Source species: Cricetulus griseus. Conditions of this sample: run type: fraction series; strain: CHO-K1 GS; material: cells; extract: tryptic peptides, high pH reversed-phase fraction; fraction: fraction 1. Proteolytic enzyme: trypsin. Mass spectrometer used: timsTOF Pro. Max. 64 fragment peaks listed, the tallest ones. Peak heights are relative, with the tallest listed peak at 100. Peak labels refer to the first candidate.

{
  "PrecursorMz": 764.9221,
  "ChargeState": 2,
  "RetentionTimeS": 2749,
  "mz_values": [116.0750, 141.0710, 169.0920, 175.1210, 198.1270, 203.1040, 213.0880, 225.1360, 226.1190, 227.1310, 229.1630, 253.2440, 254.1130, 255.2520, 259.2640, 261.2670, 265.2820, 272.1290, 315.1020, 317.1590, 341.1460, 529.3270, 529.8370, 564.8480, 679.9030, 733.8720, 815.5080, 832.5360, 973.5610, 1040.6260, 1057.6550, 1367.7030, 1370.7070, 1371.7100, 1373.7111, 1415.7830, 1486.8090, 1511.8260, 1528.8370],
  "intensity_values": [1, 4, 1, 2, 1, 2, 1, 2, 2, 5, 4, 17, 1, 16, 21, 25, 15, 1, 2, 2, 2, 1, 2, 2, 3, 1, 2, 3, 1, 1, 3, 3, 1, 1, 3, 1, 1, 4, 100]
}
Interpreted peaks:
y1 175.1210
b3-H2O 254.1130
b3 272.1290
y6^2 529.3270
y7^2 564.8480
y9^2 679.9030
y4-NH3 815.5080
y4 832.5360
y6-NH3 1040.6260
y6 1057.6550
y10 1415.7830
Plausible peptides:
1) [Acetyl]-AGTEAPQPQK[TMTpro]R, probability 90%
Formula: C59[13C]7H110N18[15N]2O21
Error: -2.2 ppm
Explained intensity: 8%
Bonds covered: 7 of 10
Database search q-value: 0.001
Source protein: tRNA (guanine-N(7)-)-methyltransferase (Mettl1, A0A9J7F300)
Protein's organism: Cricetulus griseus